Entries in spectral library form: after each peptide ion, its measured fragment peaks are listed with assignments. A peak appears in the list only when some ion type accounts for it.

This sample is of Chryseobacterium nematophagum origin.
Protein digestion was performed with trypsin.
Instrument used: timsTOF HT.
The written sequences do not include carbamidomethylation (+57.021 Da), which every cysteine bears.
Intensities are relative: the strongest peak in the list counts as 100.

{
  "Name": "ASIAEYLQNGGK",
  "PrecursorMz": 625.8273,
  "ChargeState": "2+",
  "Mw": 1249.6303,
  "ions": {"254.150": [7, "b(3)-H2O"], "261.159": [6, "y(3)"], "375.195": [14, "y(4)"], "486.228": [16, "y(5)-NH3"], "503.258": [42, "y(5)"], "762.367": [6, "y(7)-NH3"], "779.404": [66, "y(7)"], "858.424": [7, "b(8)-H2O"], "890.437": [16, "y(8)-H2O"], "908.451": [87, "y(8)"], "961.486": [9, "y(9)-H2O"], "973.472": [7, "b(9)-NH3"], "979.481": [100, "y(9)"], "1092.561": [6, "y(10)"]}
}
Match probability: 99%

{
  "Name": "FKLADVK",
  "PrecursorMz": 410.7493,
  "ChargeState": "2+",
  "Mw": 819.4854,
  "ions": {"246.183": [9, "y(2)"], "276.169": [15, "b(2)"], "300.155": [24, "int LAD"], "337.218": [15, "y(6) 2+"], "389.257": [12, "b(3)"], "432.248": [79, "y(4)"], "527.317": [16, "y(5)-H2O"], "545.333": [100, "y(5)"], "575.323": [44, "b(5)"], "656.405": [7, "y(6)-NH3"], "673.423": [51, "y(6)"]}
}
Match probability: 90%

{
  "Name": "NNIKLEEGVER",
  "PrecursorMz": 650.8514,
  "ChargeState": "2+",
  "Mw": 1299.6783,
  "ions": {"342.180": [2, "b(3)"], "583.354": [2, "b(5)"], "589.290": [3, "y(5)"], "641.831": [14, "parent-H2O 2+"], "718.342": [8, "y(6)"], "831.422": [22, "y(7)"], "841.448": [9, "b(7)"], "941.504": [2, "y(8)-H2O"], "959.516": [16, "y(8)"], "1072.604": [3, "y(9)"], "1300.690": [100, "parent"]}
}
Match probability: 99%